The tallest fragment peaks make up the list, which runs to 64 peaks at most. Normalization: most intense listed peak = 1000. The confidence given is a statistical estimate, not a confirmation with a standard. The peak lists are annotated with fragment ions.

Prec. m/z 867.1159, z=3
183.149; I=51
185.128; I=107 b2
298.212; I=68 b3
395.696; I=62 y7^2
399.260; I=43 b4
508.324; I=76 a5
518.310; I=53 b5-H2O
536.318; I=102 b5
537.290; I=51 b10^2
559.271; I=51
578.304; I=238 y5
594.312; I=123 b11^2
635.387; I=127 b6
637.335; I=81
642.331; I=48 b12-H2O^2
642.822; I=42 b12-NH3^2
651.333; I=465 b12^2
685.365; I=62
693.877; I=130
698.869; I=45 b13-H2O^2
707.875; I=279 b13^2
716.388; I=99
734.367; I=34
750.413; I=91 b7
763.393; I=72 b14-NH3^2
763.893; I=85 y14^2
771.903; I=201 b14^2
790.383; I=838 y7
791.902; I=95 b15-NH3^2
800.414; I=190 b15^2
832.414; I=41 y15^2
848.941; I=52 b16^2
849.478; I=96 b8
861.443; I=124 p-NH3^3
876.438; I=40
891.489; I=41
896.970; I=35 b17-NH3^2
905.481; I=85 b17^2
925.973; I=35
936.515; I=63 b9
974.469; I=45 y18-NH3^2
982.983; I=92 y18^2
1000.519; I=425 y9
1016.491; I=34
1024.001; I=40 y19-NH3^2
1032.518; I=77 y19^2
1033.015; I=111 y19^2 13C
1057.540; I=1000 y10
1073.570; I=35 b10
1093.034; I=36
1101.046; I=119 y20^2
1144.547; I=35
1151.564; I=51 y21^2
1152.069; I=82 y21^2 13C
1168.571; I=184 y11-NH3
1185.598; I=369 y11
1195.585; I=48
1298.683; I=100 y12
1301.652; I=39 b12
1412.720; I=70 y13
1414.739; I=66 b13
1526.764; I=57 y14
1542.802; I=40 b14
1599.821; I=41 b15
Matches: {"LALTHVDVSHNNLQGPIPDNAAFR": "near certain"}
Mods: none
Molecular formula: C114H179N35O35
Calculated monoisotopic mass: 2598.3303 Da
Mass error: -1.7 ppm
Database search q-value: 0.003
Specificity: one end was not made by the enzyme
Order not shown by the fragments: L1-A2, P18-D19, N20-R24

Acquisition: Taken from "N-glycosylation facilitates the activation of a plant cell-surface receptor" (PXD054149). Species of origin: Arabidopsis thaliana. Peptides were produced with trypsin as the protease. Acquisition: HCD on Orbitrap Fusion Lumos.